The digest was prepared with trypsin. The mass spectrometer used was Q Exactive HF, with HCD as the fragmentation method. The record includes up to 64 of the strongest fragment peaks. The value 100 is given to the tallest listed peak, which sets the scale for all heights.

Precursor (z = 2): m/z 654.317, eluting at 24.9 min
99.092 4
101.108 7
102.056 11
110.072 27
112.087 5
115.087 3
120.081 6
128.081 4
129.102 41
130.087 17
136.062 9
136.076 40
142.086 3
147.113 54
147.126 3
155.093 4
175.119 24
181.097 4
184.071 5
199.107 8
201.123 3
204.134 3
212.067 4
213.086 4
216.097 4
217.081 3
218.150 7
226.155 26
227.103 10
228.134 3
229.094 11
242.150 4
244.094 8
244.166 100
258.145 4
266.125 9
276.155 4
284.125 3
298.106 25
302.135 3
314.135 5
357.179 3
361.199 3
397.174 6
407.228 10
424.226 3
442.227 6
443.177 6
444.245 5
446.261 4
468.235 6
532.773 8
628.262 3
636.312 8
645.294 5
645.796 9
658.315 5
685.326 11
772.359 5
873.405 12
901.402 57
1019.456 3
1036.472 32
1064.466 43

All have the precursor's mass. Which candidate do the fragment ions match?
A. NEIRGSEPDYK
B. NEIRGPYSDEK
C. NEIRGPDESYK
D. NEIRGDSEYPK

D, NEIRGDSEYPK. Number of matched b and y ions: 4 for A, 5 for B, 4 for C and 10 for D.

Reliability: very high, 99%
Fragment annotation: 147.113 y1, 244.166 y2, 407.228 y3, 532.773 y9++, 244.094 b2, 357.179 b3, 685.326 b6, 772.359 b7, 901.402 b8, 1064.466 b9, 129.102 y1-H2O, 130.087 y1-NH3, 226.155 y2-H2O, 216.097 a2, 873.405 a8, 1036.472 a9, 217.081 internal SE, 101.108 imm(K), 102.056 imm(E), 112.087 imm(R-NH3), 136.076 imm(Y)